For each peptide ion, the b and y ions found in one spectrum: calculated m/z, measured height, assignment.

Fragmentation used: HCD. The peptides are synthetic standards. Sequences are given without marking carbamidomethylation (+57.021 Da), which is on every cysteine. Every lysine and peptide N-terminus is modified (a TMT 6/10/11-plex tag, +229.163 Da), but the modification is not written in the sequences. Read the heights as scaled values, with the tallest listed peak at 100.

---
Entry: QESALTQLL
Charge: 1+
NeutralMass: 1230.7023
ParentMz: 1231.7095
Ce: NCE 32
mass_to_charge: [358.229,487.271,574.303,645.341,758.425,859.472,987.531,1100.615]
rel: [36,45,44,100,98,60,71,41]
ion: ["b1","b2","b3","b4","b5","b6","b7","b8"]

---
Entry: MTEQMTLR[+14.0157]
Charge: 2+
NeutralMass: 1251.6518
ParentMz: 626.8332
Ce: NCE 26
mass_to_charge: [189.135,302.219,361.211,462.258,534.307,591.301,662.365,719.360,791.408,850.400,892.456,951.448,1064.532]
rel: [100,13,45,10,8,49,35,30,9,28,40,46,60]
ion: ["y1","y2","b1","b2","y4","b3","y5","b4","y6","b5","y7","b6","b7"]

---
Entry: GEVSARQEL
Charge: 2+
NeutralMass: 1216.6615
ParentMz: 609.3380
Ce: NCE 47
mass_to_charge: [132.102,261.145,273.156,287.192,389.203,415.240,416.234,479.269,515.303,543.791,545.304,602.335,616.341,673.372,703.373,802.442,829.473]
rel: [26,1,4,22,2,23,100,2,64,4,6,69,5,27,6,10,4]
ion: ["y1","y2","y4++","b1","y3","b6++","b2","b7++","b3","b8++","y4","b4","y5","b5","y6","y7","b6"]